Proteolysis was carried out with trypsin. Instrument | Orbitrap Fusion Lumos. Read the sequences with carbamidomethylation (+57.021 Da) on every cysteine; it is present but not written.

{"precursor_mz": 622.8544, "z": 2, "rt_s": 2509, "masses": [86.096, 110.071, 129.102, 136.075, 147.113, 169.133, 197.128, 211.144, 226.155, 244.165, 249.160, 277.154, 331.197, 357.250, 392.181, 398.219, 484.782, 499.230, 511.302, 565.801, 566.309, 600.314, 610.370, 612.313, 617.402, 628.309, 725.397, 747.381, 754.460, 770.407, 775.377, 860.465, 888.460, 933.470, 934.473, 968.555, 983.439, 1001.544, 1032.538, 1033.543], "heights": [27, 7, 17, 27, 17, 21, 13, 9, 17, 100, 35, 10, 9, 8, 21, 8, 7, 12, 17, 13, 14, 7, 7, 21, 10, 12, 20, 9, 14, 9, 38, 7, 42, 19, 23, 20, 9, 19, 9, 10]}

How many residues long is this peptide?
A total of 10 residues.

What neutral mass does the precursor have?
The value is 1243.694 Da, the product of (m/z − 1.00728) and 2.

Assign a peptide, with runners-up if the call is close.
LYDVHFIIPK
Probability: 99%

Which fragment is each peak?
244.165: y2
888.460: b7
775.377: b6
249.160: a2
86.096: L/I immonium
136.075: Y immonium
392.181: b3
968.555: y8
1001.544: b8
511.302: internal-HFII
226.155: y2-H2O
147.113: y1
129.102: y1-H2O
754.460: y6
566.309: y9++
628.309: b5
499.230: internal-DVHF
277.154: b2
617.402: y5
747.381: a6
357.250: y3
398.219: internal-HFI
484.782: y8++
600.314: a5
110.071: H immonium
860.465: a7
Probably co-isolated: IPVYYYISPK, charge 2, m/z 621.84; its peaks: b2 211.144, y3 331.197, y6 770.407, y7 933.470, y8 1032.538